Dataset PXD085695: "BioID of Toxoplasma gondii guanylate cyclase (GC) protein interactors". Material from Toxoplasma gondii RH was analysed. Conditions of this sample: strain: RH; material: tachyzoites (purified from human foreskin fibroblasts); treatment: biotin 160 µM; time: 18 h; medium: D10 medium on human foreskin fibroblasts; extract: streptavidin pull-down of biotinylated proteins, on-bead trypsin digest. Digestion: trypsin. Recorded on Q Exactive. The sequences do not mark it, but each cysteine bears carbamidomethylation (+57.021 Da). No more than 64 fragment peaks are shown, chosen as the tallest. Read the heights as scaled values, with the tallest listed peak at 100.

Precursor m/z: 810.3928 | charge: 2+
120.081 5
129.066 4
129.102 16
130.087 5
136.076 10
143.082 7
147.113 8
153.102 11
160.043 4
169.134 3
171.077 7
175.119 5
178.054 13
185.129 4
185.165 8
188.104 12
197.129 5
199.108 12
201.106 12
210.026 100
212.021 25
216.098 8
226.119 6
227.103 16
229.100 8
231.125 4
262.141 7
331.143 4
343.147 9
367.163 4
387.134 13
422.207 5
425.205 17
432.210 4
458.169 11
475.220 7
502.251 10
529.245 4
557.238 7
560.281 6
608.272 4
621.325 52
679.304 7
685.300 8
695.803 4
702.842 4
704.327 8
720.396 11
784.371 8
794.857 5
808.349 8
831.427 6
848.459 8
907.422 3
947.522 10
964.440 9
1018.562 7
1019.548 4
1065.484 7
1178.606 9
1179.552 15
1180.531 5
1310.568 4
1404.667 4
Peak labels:
* 147.113 = y1
* 262.141 = y2
* 425.205 = y3
* 621.325 = y5
* 720.396 = y6
* 848.459 = y7
* 947.522 = y8
* 1018.562 = y9
* 1178.606 = y10
* 702.842 = y12^2
* 216.098 = b2
* 129.102 = y1-18
* 130.087 = y1-17
* 831.427 = y7-17
* 188.104 = a2
* 331.143 = internal-CAV
* 387.134 = internal-PEC
* 458.169 = internal-PECA
* 475.220 = internal-PVYD
* 557.238 = internal-PECAV
* 685.300 = internal-PECAVQ
* 136.076 = immonium Y
Rank 1: NTPECAVQVPVYDK, 0.99
PTMs: only the fixed ones; Molecular formula: C70H110N18O24S; Cleavages seen: 10 of 13; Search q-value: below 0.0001; Protein match: Glycerate kinase (BN1205_103860, V4ZCI9); Protein positions: 185-198; Precursor neutral mass: 1618.771 Da